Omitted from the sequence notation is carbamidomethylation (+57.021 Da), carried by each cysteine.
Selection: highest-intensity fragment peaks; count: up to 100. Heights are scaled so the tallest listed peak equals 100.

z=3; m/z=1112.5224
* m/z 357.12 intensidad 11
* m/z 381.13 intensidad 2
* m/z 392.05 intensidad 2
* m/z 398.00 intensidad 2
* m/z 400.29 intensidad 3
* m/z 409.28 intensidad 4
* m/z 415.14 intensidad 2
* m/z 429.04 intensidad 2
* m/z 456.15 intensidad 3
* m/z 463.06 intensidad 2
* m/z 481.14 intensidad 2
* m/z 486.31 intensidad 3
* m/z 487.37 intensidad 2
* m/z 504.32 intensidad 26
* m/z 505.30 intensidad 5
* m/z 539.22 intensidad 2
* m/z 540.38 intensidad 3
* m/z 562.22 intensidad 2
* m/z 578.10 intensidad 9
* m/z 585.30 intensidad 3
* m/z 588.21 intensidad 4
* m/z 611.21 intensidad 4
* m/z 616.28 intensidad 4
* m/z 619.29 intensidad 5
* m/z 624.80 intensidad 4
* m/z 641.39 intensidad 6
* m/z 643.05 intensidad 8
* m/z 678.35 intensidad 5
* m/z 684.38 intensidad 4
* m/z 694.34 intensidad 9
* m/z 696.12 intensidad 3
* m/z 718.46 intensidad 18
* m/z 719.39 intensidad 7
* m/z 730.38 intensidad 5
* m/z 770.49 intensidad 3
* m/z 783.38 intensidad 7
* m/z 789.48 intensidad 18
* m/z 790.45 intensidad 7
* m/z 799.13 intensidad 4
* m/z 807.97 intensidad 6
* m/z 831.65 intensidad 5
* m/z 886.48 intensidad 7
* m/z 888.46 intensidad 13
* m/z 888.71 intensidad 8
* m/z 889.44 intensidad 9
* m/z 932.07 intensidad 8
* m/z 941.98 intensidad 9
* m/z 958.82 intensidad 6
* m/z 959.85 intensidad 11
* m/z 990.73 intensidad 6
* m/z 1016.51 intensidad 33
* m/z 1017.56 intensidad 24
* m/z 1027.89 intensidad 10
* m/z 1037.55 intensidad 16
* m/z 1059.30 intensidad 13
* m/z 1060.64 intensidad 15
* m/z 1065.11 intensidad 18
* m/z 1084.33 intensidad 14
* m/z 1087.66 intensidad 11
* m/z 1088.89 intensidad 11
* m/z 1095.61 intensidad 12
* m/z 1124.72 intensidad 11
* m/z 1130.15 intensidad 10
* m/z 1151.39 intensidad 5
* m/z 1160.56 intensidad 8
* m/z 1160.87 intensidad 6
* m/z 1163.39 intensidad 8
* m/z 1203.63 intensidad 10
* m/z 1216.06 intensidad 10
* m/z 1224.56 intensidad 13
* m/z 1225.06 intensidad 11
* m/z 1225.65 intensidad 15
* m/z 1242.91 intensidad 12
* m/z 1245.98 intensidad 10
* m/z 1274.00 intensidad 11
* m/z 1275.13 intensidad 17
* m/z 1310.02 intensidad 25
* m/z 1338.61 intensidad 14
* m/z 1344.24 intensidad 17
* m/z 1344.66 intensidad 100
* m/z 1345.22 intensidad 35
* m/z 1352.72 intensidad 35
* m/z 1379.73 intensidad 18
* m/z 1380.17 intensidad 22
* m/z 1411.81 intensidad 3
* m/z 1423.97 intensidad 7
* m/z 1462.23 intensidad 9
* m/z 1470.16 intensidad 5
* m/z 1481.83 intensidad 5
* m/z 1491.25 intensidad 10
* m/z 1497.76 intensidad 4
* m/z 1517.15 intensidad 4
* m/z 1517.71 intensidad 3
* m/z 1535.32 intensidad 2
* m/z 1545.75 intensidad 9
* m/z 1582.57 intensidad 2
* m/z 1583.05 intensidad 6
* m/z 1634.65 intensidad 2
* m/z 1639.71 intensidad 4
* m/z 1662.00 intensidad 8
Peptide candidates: not identified
Precursor neutral mass: 3334.545 Da

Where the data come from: Derived from Acidithiobacillus caldus. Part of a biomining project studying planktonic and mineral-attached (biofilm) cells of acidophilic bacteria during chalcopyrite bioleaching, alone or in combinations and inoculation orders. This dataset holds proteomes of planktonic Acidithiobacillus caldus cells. Experimental condition: material: planktonic cells. The protease used was trypsin. Acquisition instrument: LTQ Orbitrap Elite. Fragment m/z values are accurate only to about 0.5.